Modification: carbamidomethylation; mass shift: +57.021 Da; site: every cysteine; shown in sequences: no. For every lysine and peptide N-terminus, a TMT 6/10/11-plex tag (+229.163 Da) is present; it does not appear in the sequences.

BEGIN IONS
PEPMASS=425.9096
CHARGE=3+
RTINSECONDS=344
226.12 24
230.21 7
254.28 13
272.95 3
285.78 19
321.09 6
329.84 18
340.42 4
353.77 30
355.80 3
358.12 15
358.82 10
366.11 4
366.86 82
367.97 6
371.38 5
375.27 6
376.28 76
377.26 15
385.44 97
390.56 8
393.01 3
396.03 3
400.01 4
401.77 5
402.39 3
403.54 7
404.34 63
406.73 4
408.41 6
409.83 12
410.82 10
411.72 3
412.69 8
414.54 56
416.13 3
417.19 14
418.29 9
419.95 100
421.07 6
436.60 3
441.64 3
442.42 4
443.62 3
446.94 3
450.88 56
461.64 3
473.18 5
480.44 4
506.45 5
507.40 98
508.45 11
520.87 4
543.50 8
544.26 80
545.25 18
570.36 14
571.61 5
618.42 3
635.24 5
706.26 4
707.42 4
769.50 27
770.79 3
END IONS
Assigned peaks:
y2 2+ 254.28
y4 2+ 366.86
y1 376.28
y1 13C 377.26
b5 2+ 385.44
p-H2O 3+ 419.95
b6 2+ 450.88
y2 507.40
y2 13C 508.45
b3 544.26
b3 13C 545.25
b5 769.50
ID: GQEPQMK
Posterior probability: 95%
Modifications: only the fixed ones; Precursor mass error: +0.9 ppm; Bonds covered: 3 of 6; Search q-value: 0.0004; Source protein: Transcription factor BTF3 (BTF3, P20290); Species: Homo sapiens; Residues whose order the peaks leave open: G1-E3, P4-Q5

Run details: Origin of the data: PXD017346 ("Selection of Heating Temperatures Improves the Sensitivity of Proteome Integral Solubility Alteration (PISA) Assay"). Sample: Homo sapiens. Recorded for this sample: material: cell line lysate. Protease used: trypsin. The instrument was Orbitrap Fusion, and the fragmentation method was CID. Expect fragment mass errors of up to 0.5 m/z.